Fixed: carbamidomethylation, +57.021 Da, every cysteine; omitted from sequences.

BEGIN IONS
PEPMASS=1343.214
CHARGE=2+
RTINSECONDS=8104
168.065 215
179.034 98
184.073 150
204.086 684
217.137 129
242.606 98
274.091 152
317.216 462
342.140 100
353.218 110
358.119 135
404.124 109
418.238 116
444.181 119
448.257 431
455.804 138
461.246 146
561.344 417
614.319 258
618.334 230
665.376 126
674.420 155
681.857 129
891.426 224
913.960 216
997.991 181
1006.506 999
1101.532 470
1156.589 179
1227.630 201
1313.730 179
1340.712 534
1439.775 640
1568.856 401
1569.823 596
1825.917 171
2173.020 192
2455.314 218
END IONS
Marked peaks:
y(3) +LGK	317.216
y(4) +M	448.257
y(5) +L	561.344
y(6) +I	674.420
b(5)	618.334
b(9)	1156.589
b(10) +A	1227.630
b(11) +I	1340.712
b(12) +V	1439.775
b(16)²⁺	913.960
b(18)²⁺ +NA	1006.506
b(18)-NH3²⁺	997.991
Candidate peptides: {"FTVNRPFFFAIVEGNSNAILMLGK": 0.90}
Modified residues: none; Formula: C126H193N31O32S; Backbone bonds with an ion: 10 of 23; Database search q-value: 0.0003; Protein: Angiotensinogen (ANGT, B5X4A7); Position in protein: 430-453; Species: Salmo salar; Precursor neutral mass: 2684.413 Da; Order taken from the database: F1-R5, P6-F9, E13-S16, N17-A18, L22-K24

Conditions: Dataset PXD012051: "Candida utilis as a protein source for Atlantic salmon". Origin (species): Salmo salar. Sample details: material: blood plasma. Proteins were cut into peptides with trypsin. MS/MS acquired on Q Exactive.